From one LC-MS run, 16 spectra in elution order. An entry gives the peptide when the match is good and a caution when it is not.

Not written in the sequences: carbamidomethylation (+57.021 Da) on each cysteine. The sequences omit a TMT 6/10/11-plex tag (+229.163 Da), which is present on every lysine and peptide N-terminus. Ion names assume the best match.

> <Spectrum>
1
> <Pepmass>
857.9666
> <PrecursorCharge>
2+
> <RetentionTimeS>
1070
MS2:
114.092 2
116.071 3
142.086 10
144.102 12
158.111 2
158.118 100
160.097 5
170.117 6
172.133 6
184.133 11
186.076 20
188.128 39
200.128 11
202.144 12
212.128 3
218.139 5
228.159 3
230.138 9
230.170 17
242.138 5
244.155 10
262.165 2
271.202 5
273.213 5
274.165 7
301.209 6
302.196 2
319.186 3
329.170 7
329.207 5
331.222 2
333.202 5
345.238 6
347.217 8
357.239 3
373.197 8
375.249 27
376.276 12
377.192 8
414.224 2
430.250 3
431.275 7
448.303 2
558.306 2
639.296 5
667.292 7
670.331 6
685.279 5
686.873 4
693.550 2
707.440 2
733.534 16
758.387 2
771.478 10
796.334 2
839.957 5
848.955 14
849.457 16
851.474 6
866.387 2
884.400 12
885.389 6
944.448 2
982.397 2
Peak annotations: no ion series assigned
Call: no peptide assigned

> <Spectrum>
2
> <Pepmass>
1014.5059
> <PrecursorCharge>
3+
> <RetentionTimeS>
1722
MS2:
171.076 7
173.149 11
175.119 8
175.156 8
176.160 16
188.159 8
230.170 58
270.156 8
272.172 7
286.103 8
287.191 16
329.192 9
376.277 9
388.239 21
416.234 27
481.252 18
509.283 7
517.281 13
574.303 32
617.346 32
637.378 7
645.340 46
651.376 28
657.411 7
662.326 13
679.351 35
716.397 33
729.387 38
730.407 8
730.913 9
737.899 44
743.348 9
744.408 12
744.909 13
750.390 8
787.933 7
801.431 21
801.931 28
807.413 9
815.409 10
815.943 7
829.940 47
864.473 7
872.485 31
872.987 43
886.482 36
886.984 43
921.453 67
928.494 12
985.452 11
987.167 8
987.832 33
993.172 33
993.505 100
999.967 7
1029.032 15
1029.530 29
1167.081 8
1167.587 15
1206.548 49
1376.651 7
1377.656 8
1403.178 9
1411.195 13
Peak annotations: no ion series assigned
Call: unknown

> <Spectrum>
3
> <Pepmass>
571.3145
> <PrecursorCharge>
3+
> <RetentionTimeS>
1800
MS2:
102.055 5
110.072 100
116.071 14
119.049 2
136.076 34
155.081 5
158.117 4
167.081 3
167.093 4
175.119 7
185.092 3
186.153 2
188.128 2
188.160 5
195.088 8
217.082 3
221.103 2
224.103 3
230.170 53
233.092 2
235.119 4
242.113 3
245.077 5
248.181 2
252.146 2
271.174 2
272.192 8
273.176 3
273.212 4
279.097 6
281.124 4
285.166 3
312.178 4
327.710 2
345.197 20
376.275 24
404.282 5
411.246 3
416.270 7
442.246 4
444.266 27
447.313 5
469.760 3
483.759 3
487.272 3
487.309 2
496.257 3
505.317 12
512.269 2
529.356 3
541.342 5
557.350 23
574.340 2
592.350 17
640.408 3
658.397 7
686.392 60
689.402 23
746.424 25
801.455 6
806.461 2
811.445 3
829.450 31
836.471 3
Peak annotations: 102.055 -> imm. E, 110.072 -> imm. H, 155.081 -> internal GP, 167.081 -> internal PS-H2O, 167.093 -> internal HG-CO, 185.092 -> internal PS, 195.088 -> internal HG, 217.082 -> internal SE, 224.103 -> internal GPS-H2O, 230.170 -> whole tag, 242.113 -> internal GPS, 281.124 -> internal E[+14.0157]H, 345.197 -> b1, 376.275 -> y1, 416.270 -> a2, 442.246 -> y6(2+), 444.266 -> b2, 483.759 -> b6(2+), 487.309 -> y2-H2O, 505.317 -> y2, 512.269 -> b7(2+), 529.356 -> a3, 557.350 -> b3, 574.340 -> y3-H2O, 592.350 -> y3, 658.397 -> a4, 686.392 -> b4, 689.402 -> y4, 746.424 -> y5, 801.455 -> a5, 811.445 -> b5-H2O, 829.450 -> b5
Call: DVIEE[+14.0157]HGPSEK (90%)
Source protein: RNA-binding protein FXR1 (Fxr1, Q61584)

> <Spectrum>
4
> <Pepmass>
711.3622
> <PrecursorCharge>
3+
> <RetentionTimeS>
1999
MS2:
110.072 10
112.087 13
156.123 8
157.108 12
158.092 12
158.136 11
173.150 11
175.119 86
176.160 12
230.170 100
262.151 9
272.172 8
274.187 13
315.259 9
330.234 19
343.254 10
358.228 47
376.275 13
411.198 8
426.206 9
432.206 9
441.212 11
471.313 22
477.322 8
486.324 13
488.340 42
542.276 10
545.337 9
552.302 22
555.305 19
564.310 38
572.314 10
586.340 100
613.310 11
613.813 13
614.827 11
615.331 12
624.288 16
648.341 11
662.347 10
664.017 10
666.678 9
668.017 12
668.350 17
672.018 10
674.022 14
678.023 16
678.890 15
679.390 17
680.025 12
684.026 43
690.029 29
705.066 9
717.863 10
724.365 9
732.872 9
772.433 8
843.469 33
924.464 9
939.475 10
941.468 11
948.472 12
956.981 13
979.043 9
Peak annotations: 112.087 -> imm. R-NH3, 157.108 -> y1-H2O, 158.092 -> y1-NH3, 175.119 -> y1, 230.170 -> whole tag, 262.151 -> y2, 330.234 -> a1, 358.228 -> b1, 471.313 -> b2, 572.314 -> y5-H2O, 586.340 -> b3, 613.310 -> b6(2+), 613.813 -> b6(2+) isotope, 690.029 -> prec-CH4SO(3+), 772.433 -> y7-CH4SO, 843.469 -> y8-CH4SO
Call: QLDEKDAM[+15.9949]VSQLSR with a calcium ion in place of two protons (+37.947 Da); the site is not settled (40%); else none of these (60%)

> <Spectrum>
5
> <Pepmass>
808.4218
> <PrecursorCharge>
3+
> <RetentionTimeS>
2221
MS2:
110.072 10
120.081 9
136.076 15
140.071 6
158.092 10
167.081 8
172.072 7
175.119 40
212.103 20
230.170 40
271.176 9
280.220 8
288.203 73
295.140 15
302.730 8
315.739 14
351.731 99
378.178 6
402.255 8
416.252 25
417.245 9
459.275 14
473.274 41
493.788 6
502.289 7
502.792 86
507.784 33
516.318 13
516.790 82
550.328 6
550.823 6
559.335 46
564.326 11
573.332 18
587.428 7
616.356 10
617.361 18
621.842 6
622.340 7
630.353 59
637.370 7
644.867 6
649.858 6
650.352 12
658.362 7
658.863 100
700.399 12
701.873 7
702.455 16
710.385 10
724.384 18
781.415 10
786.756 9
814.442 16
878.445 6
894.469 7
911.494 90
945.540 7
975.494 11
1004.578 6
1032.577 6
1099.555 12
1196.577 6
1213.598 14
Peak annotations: 158.092 -> y1-NH3, 172.072 -> internal NG, 175.119 -> y1, 212.103 -> internal PN, 230.170 -> whole tag, 271.176 -> y2-NH3, 288.203 -> y2, 351.731 -> b2(2+), 416.252 -> b3(2+), 417.245 -> y3, 473.274 -> b4(2+), 507.784 -> b5-H2O(2+), 516.318 -> y4, 516.790 -> b5(2+), 564.326 -> b6-H2O(2+), 573.332 -> b6(2+), 587.428 -> b1, 617.361 -> y5, 621.842 -> b7-NH3(2+), 622.340 -> b7-NH3(2+) isotope, 630.353 -> b7(2+), 649.858 -> b8-H2O(2+), 650.352 -> b8-NH3(2+), 658.863 -> b8(2+), 700.399 -> y6-CH4SO, 702.455 -> b2, 724.384 -> b9(2+), 786.756 -> prec-CH4SO(3+), 814.442 -> y7-CH4SO, 878.445 -> y7, 911.494 -> y8-CH4SO, 945.540 -> b4, 975.494 -> y8, 1004.578 -> a5, 1032.577 -> b5, 1099.555 -> y10-CH4SO, 1213.598 -> y11-CH4SO
Call: KDENSINGMPNM[+15.9949]TVELR with an M+1 precursor (90%); else KDENSINGMP[+15.9949]NMTVELR with an M+1 precursor (5%)
The peaks do not settle the modification site.
Source protein: Glycogen debranching enzyme (Agl, F8VPN4)

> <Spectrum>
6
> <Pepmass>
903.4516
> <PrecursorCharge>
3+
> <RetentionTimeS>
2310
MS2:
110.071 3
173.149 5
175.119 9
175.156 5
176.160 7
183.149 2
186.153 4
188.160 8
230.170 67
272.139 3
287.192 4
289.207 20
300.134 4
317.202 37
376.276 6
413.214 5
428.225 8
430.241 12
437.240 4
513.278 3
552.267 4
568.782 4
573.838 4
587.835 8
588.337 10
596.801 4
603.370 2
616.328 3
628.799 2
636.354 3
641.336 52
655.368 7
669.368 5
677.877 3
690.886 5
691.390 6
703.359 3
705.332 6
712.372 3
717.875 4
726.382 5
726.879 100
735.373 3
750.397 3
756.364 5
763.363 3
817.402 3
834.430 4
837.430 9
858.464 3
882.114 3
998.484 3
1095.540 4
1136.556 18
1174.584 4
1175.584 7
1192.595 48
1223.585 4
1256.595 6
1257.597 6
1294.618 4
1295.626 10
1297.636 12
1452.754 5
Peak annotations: 175.119 -> y1, 230.170 -> whole tag, 289.207 -> a1, 317.202 -> b1, 413.214 -> y4-NH3, 430.241 -> y4, 437.240 -> internal PPLE, 513.278 -> y5-CH4SO, 552.267 -> internal PPLED, 587.835 -> b6(2+), 588.337 -> a3, 596.801 -> y12-CH4SO(2+), 616.328 -> b3, 628.799 -> y12(2+), 636.354 -> internal KYD, 641.336 -> y7-CH4SO, 669.368 -> b7(2+), 703.359 -> b4, 705.332 -> y7, 717.875 -> b8-H2O(2+), 726.879 -> b8(2+), 750.397 -> internal NKYD, 756.364 -> y8-CH4SO, 817.402 -> b5, 858.464 -> internal PW[+15.9949]SNK, 882.114 -> prec-CH4SO(3+), 998.484 -> y10-CH4SO, 1095.540 -> y11-CH4SO, 1192.595 -> y12-CH4SO, 1223.585 -> b18-NH3(2+), 1256.595 -> y12, 1257.597 -> y12 isotope, 1452.754 -> b8
Call: SPW[+15.9949]SNKYDPPLEDGAM[+15.9949]PSAR (50%); else SP[+15.9949]WSNKYDPPLEDGAM[+15.9949]PSAR (25%); else none of these (25%)
The peaks do not settle the modification site.

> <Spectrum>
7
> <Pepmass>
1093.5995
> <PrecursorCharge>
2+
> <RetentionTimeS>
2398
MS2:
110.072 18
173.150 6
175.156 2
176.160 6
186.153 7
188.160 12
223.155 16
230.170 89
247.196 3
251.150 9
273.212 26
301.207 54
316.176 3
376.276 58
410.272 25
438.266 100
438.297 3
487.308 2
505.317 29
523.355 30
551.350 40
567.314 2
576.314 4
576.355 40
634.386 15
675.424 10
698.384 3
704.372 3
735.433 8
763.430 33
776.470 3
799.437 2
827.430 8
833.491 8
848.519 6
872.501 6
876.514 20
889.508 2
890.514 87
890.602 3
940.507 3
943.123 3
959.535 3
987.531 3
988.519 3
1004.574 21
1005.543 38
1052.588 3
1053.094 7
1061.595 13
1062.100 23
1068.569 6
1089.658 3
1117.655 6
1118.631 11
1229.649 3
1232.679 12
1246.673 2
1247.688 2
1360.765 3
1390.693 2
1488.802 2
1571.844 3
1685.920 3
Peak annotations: 110.072 -> imm. H, 223.155 -> internal HI-CO, 230.170 -> whole tag, 251.150 -> internal HI, 273.212 -> a1, 301.207 -> b1, 376.276 -> y1, 410.272 -> a2, 438.266 -> b2, 487.308 -> y2-H2O, 505.317 -> y2, 523.355 -> a3, 551.350 -> b3, 576.355 -> y3, 634.386 -> b4-CH4SO, 675.424 -> y4, 698.384 -> b4, 763.430 -> b5-CH4SO, 776.470 -> y5, 799.437 -> a5, 827.430 -> b5, 833.491 -> y6, 872.501 -> y7-H2O, 876.514 -> b6-CH4SO, 890.514 -> y7, 940.507 -> b6, 987.531 -> y8-H2O, 988.519 -> y8-NH3, 1004.574 -> b7-CH4SO, 1005.543 -> y8, 1061.595 -> prec-CH4SO(2+), 1062.100 -> prec-CH4SO(2+) isotope, 1068.569 -> b7, 1117.655 -> b8-CH4SO, 1118.631 -> y9, 1229.649 -> y10-NH3, 1232.679 -> b9-CH4SO, 1246.673 -> y10, 1488.802 -> y12, 1571.844 -> y13-CH4SO
Call: AHIM[+15.9949]EIQLN[+0.9840]GGTVAEK (99%)
Source protein: Large ribosomal subunit protein uL3-like (Rpl3l, E9PWZ3)

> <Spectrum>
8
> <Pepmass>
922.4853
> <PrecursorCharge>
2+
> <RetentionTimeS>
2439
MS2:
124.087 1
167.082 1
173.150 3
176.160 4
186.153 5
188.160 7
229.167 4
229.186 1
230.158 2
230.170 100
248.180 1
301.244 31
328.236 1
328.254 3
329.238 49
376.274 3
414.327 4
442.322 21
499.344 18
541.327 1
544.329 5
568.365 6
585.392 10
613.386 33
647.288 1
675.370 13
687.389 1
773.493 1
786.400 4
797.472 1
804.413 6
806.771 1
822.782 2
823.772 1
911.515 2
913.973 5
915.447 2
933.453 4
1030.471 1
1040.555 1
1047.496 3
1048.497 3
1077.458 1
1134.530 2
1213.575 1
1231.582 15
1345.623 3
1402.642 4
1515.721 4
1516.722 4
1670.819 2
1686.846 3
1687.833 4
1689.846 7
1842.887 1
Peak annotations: 230.170 -> whole tag, 301.244 -> a1, 329.238 -> b1, 376.274 -> y1, 414.327 -> a2, 442.322 -> b2, 499.344 -> b3, 544.329 -> y3, 585.392 -> a4, 613.386 -> b4, 675.370 -> y4, 786.400 -> y5-H2O, 797.472 -> b6, 804.413 -> y5, 911.515 -> b7, 913.973 -> prec-NH3(2+), 915.447 -> y6-H2O, 933.453 -> y6, 1030.471 -> y7-NH3, 1040.555 -> b8, 1047.496 -> y7, 1048.497 -> y7 isotope, 1134.530 -> y8, 1213.575 -> y9-H2O, 1231.582 -> y9, 1345.623 -> y10, 1402.642 -> y11, 1515.721 -> y12, 1516.722 -> y12 isotope
Call: VLGNPSNEEMN[-17.0265]AK (75%); else none of these (25%)

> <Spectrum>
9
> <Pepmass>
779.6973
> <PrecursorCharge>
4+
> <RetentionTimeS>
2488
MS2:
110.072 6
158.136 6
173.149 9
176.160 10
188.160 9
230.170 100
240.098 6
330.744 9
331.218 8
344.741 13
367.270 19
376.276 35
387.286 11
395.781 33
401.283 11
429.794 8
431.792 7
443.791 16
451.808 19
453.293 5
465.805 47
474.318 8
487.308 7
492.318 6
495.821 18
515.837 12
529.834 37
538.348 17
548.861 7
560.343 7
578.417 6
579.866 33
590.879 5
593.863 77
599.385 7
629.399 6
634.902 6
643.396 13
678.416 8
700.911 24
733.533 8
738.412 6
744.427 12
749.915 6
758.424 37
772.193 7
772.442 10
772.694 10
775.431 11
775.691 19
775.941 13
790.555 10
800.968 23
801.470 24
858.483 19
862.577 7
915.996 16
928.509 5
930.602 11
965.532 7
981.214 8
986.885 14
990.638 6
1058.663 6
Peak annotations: 230.170 -> whole tag, 331.218 -> b1, 344.741 -> b2(2+), 367.270 -> y2(2+), 376.276 -> y1, 401.283 -> b3(2+), 431.792 -> y3(2+), 465.805 -> b4(2+), 487.308 -> y4-NH3(2+), 495.821 -> y4(2+), 529.834 -> b5(2+), 560.343 -> y5(2+), 593.863 -> b6(2+), 643.396 -> b7(2+), 700.911 -> b8(2+), 733.533 -> y2, 744.427 -> y9(2+), 749.915 -> b9-NH3(2+), 758.424 -> b9(2+), 800.968 -> y10(2+), 801.470 -> y10(2+) isotope, 858.483 -> y11(2+), 862.577 -> y3, 915.996 -> y12(2+), 930.602 -> b4, 965.532 -> y13(2+), 990.638 -> y4, 1058.663 -> b5
Call: TKLEQQVDDLE[-18.0106]GSLEQEKK (45%); else TKLEQQVDDLEGS[-18.0106]LEQEKK (35%); else TKLEQQVDDLEGSLE[-18.0106]QEKK (5%)
The peaks do not settle the modification site.

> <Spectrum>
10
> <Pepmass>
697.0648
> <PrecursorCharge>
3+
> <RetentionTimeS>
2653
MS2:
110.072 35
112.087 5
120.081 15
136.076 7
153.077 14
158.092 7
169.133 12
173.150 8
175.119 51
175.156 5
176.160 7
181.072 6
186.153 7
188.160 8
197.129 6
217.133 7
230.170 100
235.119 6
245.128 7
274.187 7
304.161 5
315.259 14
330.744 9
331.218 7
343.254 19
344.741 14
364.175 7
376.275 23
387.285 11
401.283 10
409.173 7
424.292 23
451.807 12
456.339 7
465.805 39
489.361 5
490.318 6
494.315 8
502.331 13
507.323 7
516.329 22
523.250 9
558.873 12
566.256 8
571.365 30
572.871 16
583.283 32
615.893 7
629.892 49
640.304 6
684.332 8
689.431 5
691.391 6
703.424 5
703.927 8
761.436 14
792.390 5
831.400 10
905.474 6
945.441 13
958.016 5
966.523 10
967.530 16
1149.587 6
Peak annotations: 112.087 -> imm. R-NH3, 120.081 -> imm. F, 158.092 -> y1-NH3, 175.119 -> y1, 230.170 -> whole tag, 331.218 -> b1, 344.741 -> b2(2+), 401.283 -> b3(2+), 409.173 -> internal PVDD[-18.0106], 465.805 -> b4(2+), 507.323 -> b5-H2O(2+), 516.329 -> b5(2+), 566.256 -> y5-NH3, 572.871 -> b6(2+), 583.283 -> y5, 629.892 -> b7(2+), 684.332 -> y6, 691.391 -> prec-NH3(3+), 703.424 -> b8(2+), 703.927 -> b8(2+) isotope, 831.400 -> y7, 945.441 -> y8
Call: TKIETLNFTPVDD[-18.0106]R (45%); else TKIETLNFTPVD[-18.0106]DR (45%)
The peaks do not settle the modification site.
Source protein: Nebulin (Neb, A0A571BF58)

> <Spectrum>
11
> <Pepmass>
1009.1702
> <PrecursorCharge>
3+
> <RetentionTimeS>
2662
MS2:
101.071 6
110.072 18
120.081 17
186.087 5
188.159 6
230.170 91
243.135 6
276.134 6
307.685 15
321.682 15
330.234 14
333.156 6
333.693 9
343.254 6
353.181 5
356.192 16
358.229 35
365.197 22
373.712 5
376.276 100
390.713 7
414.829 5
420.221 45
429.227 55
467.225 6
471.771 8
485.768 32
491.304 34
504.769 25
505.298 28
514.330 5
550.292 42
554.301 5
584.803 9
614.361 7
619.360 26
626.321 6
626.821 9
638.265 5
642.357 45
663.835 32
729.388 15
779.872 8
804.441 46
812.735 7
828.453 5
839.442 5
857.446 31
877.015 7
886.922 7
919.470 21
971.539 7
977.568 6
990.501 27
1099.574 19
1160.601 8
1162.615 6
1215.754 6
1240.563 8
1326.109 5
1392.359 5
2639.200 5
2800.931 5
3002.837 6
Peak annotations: 101.071 -> imm. Q, 110.072 -> imm. H, 120.081 -> imm. F, 186.087 -> internal QG, 230.170 -> whole tag, 243.135 -> internal IE, 276.134 -> internal FQ, 321.682 -> b3(2+), 330.234 -> a1, 333.156 -> internal FQG, 356.192 -> b4-H2O(2+), 358.229 -> b1, 365.197 -> b4(2+), 376.276 -> y1, 420.221 -> b5-H2O(2+), 429.227 -> b5(2+), 485.768 -> b6(2+), 491.304 -> y2, 505.298 -> b2, 550.292 -> b7(2+), 584.803 -> b8-H2O(2+), 614.361 -> a3, 619.360 -> y3, 642.357 -> b3, 663.835 -> b10-H2O(2+), 729.388 -> b4, 804.441 -> y5, 839.442 -> b5-H2O, 857.446 -> b5, 919.470 -> y6, 990.501 -> y7, 1099.574 -> b7, 1160.601 -> y9
Call: QFHSQIESTGMNFQGLAN[+0.9840]GQQDK with an M+1 precursor (90%)
Source protein: Isoform 3 of Titin (Ttn, A2ASS6-3)

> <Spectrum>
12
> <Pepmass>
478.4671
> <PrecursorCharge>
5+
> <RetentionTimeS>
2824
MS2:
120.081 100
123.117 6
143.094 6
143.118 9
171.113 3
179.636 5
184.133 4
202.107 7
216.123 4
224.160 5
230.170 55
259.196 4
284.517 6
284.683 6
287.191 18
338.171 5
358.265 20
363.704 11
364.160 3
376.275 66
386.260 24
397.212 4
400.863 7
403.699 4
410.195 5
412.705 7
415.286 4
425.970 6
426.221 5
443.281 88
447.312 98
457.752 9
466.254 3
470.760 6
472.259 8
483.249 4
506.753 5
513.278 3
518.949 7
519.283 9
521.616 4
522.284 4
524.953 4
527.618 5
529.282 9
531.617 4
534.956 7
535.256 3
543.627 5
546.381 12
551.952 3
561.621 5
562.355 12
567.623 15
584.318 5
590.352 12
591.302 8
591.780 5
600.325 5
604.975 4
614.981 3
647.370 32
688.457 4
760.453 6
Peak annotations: 120.081 -> imm. F, 143.118 -> internal GL-CO, 171.113 -> internal GL, 224.160 -> y2(2+), 230.170 -> whole tag, 259.196 -> a1, 287.191 -> b1, 358.265 -> a2, 376.275 -> y1, 386.260 -> b2, 412.705 -> y6-NH3(2+), 415.286 -> a3, 443.281 -> b3, 447.312 -> y2, 472.259 -> y9(3+), 543.627 -> y11(3+), 546.381 -> y3, 562.355 -> a4, 590.352 -> b4, 600.325 -> y13(3+), 647.370 -> b5, 688.457 -> y5, 760.453 -> b6
Call: GVGFGLVDSEKDAAVAK and a calcium ion in place of two protons (+37.947 Da), position not fixed by the fragments (90%)
Source protein: Calsequestrin-1 (Casq1, O09165)

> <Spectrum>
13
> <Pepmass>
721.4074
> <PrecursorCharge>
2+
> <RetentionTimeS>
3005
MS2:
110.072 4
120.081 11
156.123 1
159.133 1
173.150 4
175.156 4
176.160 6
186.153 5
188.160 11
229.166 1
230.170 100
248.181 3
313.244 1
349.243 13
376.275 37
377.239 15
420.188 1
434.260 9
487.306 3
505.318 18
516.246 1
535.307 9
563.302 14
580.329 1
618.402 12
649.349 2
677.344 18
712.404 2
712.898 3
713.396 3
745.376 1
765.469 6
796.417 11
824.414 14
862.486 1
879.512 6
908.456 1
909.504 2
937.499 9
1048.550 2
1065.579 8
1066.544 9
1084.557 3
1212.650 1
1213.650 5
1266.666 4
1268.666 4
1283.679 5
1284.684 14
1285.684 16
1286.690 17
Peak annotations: 120.081 -> imm. F, 230.170 -> whole tag, 349.243 -> a1, 376.275 -> y1, 377.239 -> b1, 434.260 -> b2, 487.306 -> y2-H2O, 505.318 -> y2, 535.307 -> a3, 563.302 -> b3, 618.402 -> y3, 649.349 -> a4, 677.344 -> b4, 712.404 -> prec-H2O(2+), 712.898 -> prec-NH3(2+), 713.396 -> prec-NH3(2+) isotope, 765.469 -> y4, 796.417 -> a5, 824.414 -> b5, 862.486 -> y5-NH3, 879.512 -> y5, 909.504 -> a6, 937.499 -> b6, 1065.579 -> y7, 1066.544 -> b7
Call: FGQ[+0.9840]NFLEK (99%)
Source protein: Sarcalumenin (Srl, Q7TQ48)

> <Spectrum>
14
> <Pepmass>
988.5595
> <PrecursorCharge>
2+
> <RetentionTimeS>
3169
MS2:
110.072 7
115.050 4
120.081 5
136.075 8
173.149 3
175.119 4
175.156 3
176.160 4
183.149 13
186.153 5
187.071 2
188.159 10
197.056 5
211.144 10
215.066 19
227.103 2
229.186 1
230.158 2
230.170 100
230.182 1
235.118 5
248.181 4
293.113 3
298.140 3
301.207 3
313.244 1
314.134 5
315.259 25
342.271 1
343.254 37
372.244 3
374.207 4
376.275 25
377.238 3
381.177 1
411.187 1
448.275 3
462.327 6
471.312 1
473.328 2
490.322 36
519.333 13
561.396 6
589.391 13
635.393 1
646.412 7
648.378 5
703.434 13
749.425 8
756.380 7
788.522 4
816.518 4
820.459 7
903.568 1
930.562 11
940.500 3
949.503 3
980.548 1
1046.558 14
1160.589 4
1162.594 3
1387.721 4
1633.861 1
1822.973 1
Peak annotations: 115.050 -> internal GG, 120.081 -> imm. F, 227.103 -> internal PE, 230.170 -> whole tag, 298.140 -> internal PEA, 315.259 -> a1, 343.254 -> b1, 376.275 -> y1, 462.327 -> a2, 490.322 -> b2, 519.333 -> y2, 561.396 -> a3, 589.391 -> b3, 646.412 -> b4, 648.378 -> y3, 703.434 -> b5, 749.425 -> y4, 788.522 -> a6, 816.518 -> b6, 820.459 -> y5, 930.562 -> b7, 949.503 -> y6, 1046.558 -> y7, 1160.589 -> y8, 1387.721 -> y11, 1633.861 -> y13
Call: IFVGGLNPEATEE[+14.0157]K (90%)
Source protein: Heterogeneous nuclear ribonucleoprotein A/B (Hnrnpab, Q99020)

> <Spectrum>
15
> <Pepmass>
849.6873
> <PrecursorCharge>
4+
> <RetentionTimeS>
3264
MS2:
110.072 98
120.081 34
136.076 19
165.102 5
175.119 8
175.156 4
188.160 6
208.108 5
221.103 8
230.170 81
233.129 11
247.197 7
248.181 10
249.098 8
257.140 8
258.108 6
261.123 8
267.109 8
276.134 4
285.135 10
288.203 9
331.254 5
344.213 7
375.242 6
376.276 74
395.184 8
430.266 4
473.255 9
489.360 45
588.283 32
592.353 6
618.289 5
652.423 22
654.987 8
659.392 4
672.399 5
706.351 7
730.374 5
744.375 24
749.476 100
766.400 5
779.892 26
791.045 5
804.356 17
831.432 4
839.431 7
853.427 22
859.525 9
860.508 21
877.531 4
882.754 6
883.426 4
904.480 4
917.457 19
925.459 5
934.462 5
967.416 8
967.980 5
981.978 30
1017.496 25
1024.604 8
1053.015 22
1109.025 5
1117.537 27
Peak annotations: 110.072 -> imm. H, 120.081 -> imm. F, 136.076 -> imm. Y, 230.170 -> whole tag, 233.129 -> internal PY-CO, 249.098 -> internal EH-H2O, 257.140 -> internal HF-CO, 258.108 -> internal QE, 261.123 -> internal PY, 267.109 -> internal EH, 276.134 -> internal FQ, 285.135 -> internal HF, 344.213 -> b1, 375.242 -> y4(2+), 376.276 -> y1, 473.255 -> b2, 489.360 -> y2, 588.283 -> b3, 652.423 -> y3, 744.375 -> b8(2+), 749.476 -> y4, 779.892 -> b9(2+), 791.045 -> b16(3+), 804.356 -> b5, 853.427 -> b10(2+), 860.508 -> y5-NH3, 877.531 -> y5, 882.754 -> b18(3+), 917.457 -> b11(2+), 967.416 -> b6, 981.978 -> b12(2+), 1017.496 -> b13(2+), 1024.604 -> y6, 1053.015 -> b14(2+), 1109.025 -> b15-NH3(2+), 1117.537 -> b15(2+)
Call: NEDSEYYKAFQEAAEHFQPYIK with an M+1 precursor (99%)
Source protein: Calsequestrin-2 (Casq2, O09161)

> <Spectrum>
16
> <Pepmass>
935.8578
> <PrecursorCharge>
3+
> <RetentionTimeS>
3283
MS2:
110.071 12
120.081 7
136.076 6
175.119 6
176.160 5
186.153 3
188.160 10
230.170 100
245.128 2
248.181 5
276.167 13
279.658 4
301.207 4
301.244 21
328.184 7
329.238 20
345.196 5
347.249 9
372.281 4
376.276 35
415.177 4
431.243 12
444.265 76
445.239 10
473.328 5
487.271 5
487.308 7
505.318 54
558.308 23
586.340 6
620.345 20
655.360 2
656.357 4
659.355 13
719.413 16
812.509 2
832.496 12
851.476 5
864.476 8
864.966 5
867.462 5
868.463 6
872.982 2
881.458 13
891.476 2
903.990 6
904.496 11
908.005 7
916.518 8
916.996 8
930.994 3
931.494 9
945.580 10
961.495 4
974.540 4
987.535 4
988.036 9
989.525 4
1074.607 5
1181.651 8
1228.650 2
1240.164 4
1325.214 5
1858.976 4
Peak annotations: 120.081 -> imm. F, 136.076 -> imm. Y, 230.170 -> whole tag, 245.128 -> internal PF, 301.244 -> a1, 328.184 -> internal LVD, 329.238 -> b1, 376.276 -> y1, 444.265 -> b2, 487.308 -> y2-H2O, 505.318 -> y2, 620.345 -> y3, 659.355 -> b4, 719.413 -> y4, 832.496 -> y5, 881.458 -> b14(2+), 930.994 -> b15(2+), 945.580 -> y6, 961.495 -> b6-NH3, 987.535 -> b16(2+), 988.036 -> b16(2+) isotope, 1181.651 -> y19(2+), 1228.650 -> b9-NH3
Call: VN[+0.9840]TNYRPGLPFSGQVLLVDEK (95%)
Source protein: Pregnancy zone protein (Pzp, Q61838)

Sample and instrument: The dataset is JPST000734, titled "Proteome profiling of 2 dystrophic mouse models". The sample analysed here came from Mus musculus. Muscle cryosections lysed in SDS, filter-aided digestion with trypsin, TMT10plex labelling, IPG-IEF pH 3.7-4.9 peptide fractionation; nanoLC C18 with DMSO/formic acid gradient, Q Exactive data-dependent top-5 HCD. Recorded for this sample: strain: C57BL/6 background; material: tibialis anterior muscle; health: mixed: healthy and Duchenne muscular dystrophy models; multiplexed genotypes: wild type, mdx, mdx52 (3 mice each); fraction: IEF fraction 55. Cleaved with trypsin. Mass spectrometer: Q Exactive. Fragmentation method: HCD.